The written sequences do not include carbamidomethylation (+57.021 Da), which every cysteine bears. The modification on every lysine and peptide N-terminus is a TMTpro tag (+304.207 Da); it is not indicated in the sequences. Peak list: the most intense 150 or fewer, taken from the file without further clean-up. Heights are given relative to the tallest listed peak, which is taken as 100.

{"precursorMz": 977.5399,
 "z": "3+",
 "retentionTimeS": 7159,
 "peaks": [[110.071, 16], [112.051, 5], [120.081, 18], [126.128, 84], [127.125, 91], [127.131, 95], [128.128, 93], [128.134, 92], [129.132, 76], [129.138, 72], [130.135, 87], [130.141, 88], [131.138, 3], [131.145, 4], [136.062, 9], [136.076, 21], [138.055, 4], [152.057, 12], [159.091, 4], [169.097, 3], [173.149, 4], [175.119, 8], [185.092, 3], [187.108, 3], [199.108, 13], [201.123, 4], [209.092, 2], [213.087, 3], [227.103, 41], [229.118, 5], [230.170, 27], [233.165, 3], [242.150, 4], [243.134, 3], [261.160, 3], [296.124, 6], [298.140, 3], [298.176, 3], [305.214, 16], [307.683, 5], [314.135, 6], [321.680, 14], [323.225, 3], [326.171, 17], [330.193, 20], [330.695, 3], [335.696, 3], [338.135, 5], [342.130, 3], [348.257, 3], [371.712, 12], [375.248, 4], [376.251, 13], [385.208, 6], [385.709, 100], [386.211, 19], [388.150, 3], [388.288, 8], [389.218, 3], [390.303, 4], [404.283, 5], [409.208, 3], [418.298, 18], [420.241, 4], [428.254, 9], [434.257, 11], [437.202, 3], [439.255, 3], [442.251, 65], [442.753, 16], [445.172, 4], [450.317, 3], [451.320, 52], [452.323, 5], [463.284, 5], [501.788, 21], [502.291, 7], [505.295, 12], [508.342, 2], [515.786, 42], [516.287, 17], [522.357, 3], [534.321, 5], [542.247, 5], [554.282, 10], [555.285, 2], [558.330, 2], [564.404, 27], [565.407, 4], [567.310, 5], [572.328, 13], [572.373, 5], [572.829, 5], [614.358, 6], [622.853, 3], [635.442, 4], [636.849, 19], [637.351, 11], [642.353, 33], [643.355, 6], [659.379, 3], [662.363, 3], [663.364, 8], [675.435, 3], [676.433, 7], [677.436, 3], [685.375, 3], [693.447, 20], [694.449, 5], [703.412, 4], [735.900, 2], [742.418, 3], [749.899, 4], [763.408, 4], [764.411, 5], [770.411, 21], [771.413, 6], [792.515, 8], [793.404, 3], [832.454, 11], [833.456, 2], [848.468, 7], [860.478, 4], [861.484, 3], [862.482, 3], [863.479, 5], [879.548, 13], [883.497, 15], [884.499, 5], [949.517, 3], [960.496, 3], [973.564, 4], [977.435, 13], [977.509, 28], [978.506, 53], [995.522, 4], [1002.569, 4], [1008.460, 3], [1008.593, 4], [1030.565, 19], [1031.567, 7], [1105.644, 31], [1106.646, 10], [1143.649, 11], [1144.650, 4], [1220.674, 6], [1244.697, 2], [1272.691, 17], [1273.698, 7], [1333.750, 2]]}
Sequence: EAHQLFLEPEVLDPESVELK [99%]
Monoisotopic mass: 2929.5934 Da | Mass error: +1.5 ppm | Explained intensity: 77% | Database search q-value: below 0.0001 | Protein match: Flap endonuclease 1 (FEN1, P39748) | Taxon: Homo sapiens | Measured neutral mass: 2929.598 Da | Stretches of unproven order: none
Peak identities:
immonium H 110.071
immonium F 120.081
reporter 126.128
reporter 127.125
reporter 127.131
reporter 128.128
reporter 128.134
reporter 129.132
reporter 129.138
reporter 130.135
reporter 130.141
reporter 131.138
reporter 131.145
SV-H2O internal 169.097
DP-CO internal 185.092
SV internal 187.108
EP-CO internal 199.108
EV-CO internal 201.123
EP-H2O internal 209.092
DP internal 213.087
EP internal 227.103
EV internal 229.118
LF-CO internal 233.165
QL internal 242.150
LE internal 243.134
LF internal 261.160
PES-H2O internal 296.124
intact tag 305.214
PES internal 314.135
b3^2 321.680
PEV internal 326.171
DPE internal 342.130
b4^2 385.709
b4^2+i 386.211
QLF internal 389.218
b1 434.257
PEVL internal 439.255
b5^2 442.251
b5^2+i 442.753
y1 451.320
y1+i 452.323
b2 505.295
b6^2 515.786
b6^2+i 516.287
PESVE internal 542.247
PEVLD internal 554.282
PEVLD internal+i 555.285
y2 564.404
y2+i 565.407
b7^2 572.328
b7^2+i 572.829
a3 614.358
b8^2 636.849
b8^2+i 637.351
b3 642.353
b3+i 643.355
y3-H2O 675.435
b9^2 685.375
y3 693.447
y3+i 694.449
a4 742.418
b10^2 749.899
b4 770.411
b4+i 771.413
y4 792.515
y5 879.548
b5 883.497
b5+i 884.499
a6 1002.569
y6 1008.593
b6 1030.565
b6+i 1031.567
y7 1105.644
y7+i 1106.646
b7 1143.649
b7+i 1144.650
y8 1220.674
a8 1244.697
b8 1272.691
b8+i 1273.698
y9 1333.750

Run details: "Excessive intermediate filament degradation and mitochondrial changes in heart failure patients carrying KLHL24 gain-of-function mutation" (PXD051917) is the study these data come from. Sample source (organism): Homo sapiens. The peptides come from proteins digested with trypsin. For these measurements the instrument was Orbitrap Exploris 480 and fragmentation was done by HCD.